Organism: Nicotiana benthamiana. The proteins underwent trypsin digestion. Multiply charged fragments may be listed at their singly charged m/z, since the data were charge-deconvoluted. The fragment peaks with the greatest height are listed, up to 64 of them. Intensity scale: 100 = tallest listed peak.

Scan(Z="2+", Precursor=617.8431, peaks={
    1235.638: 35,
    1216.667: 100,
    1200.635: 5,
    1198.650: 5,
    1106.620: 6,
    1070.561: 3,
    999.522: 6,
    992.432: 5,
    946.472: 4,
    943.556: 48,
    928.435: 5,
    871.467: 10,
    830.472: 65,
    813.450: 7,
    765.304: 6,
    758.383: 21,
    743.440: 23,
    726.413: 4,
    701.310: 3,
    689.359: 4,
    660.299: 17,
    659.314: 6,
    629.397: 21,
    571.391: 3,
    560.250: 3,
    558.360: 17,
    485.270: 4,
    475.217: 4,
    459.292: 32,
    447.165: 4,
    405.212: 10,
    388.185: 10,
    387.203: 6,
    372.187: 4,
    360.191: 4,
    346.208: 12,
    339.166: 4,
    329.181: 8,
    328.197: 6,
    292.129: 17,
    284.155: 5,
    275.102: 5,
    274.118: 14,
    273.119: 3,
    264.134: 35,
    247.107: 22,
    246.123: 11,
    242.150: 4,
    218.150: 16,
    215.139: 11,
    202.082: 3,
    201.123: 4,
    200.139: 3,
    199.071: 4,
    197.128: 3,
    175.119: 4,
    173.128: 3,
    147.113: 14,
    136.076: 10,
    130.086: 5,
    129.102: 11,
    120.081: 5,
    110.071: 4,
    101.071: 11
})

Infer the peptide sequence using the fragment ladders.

At charge 2+, a precursor m/z of 617.8431 gives a neutral mass of 1233.672 Da.

For the y series, read from the C-terminus and start from water plus a proton (19.018):
y1 147.113: +128.095 = K
y2 218.150: +71.037 = A
y3 346.208: +128.058 = Q
y4 459.292: +113.084 = L/I
y5 558.360: +99.068 = V
y6 629.397: +71.037 = A
y7 743.440: +114.043 = N
y8 830.472: +87.032 = S
y9 943.556: +113.084 = L/I
y10 1106.620: +163.064 = Y
MH+ minus the last y ion: 128.06 = Q

Here is the b series, read from the N-terminus and starting from a proton (1.007):
b2 292.129: +291.122 = a gap (could be Q + Y, in either order)
b3 405.212: +113.083 = L/I

The peptide matched here is QYLSNAVLQAK; its mass is calculated as 1233.672 Da. The steps do not tell L from I, so the letters chosen there are not shown by the ladders.

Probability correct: 0.99
What each peak is: 147.113 (y1), 218.150 (y2), 346.208 (y3), 459.292 (y4), 558.360 (y5), 629.397 (y6), 743.440 (y7), 830.472 (y8), 943.556 (y9), 1106.620 (y10), 292.129 (b2), 405.212 (b3), 129.102 (y1-18), 130.086 (y1-17), 200.139 (y2-18), 201.123 (y2-17), 328.197 (y3-18), 329.181 (y3-17), 726.413 (y7-17), 813.450 (y8-17), 274.118 (b2-18), 275.102 (b2-17), 387.203 (b3-18), 388.185 (b3-17), 475.217 (b4-17), 659.314 (b6-18), 660.299 (b6-17), 758.383 (b7-18), 871.467 (b8-18), 999.522 (b9-18), 1070.561 (b10-18), 101.071 (a1), 264.134 (a2), 202.082 (internal SN), 242.150 (internal LQ), 273.119 (internal SNA), 372.187 (internal SNAV), 136.076 (imm. Y)